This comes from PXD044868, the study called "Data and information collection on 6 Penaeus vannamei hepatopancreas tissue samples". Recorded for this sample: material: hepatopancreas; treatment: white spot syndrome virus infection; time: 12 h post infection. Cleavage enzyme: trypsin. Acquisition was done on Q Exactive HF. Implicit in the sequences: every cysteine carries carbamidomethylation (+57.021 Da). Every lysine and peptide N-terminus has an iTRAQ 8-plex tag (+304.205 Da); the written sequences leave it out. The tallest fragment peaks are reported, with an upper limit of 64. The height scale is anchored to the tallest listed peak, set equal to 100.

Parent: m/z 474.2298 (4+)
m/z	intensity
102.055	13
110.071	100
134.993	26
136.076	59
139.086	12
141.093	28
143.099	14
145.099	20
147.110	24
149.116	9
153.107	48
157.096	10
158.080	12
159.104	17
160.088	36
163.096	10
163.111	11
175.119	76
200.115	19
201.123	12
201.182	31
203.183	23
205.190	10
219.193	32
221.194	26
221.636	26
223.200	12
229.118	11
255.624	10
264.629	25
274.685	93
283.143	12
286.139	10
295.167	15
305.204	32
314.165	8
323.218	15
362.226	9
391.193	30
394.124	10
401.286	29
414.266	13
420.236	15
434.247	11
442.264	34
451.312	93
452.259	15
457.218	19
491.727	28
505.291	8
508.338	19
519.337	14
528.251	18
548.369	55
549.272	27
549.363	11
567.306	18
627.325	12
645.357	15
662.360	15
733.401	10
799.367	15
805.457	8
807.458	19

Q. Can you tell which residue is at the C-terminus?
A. It is arginine (R).

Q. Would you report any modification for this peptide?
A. No reportable modification.

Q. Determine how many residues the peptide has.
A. Number of residues: 13.

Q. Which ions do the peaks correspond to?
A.
  110.071 imm H
  175.119 y1
  136.076 imm Y
  442.264 b1
  391.193 y3
  491.727 b5(2+)
  221.636 b1(2+)
  264.629 y4(2+)
  528.251 y4
  799.367 y7
  627.325 y5
  394.124 int(YDD)
  255.624 y4-H2O(2+)
  286.139 int(DLG)
  314.165 y5(2+)

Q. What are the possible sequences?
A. HFYDDLGDVHTDR - almost certain

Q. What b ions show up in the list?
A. b1 and b5.